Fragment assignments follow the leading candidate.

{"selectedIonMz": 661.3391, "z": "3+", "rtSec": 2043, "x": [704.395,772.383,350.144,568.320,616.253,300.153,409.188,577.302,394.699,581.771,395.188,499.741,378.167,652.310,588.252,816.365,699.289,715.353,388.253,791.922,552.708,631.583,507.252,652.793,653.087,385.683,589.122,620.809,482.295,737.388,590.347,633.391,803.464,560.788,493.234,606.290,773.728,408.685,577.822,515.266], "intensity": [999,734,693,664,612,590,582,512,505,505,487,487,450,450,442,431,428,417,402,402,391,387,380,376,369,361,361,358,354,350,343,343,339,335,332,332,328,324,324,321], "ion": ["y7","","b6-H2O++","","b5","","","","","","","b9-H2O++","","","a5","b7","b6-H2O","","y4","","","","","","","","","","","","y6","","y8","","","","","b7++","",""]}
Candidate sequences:
#1 EHPDHTVISYVNTTAAVK: 90%
Monoisotopic mass: 1980.9905 Da
Explained intensity: 31%
Bonds covered: 6 of 17
Species: Phocaeicola dorei
Neutral mass: 1980.995 Da
Residues whose order the peaks leave open: E1-H5, T6-V7, I8-Y10, A15-K18

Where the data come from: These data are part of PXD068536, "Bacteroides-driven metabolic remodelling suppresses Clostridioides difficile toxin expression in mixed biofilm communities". The sample derives from Phocaeicola dorei CL02T00C15. Sample conditions: strain: CL02T00C15; medium: SAB+ broth. The enzyme used for digestion was trypsin. Note that the instrument was timsTOF Pro.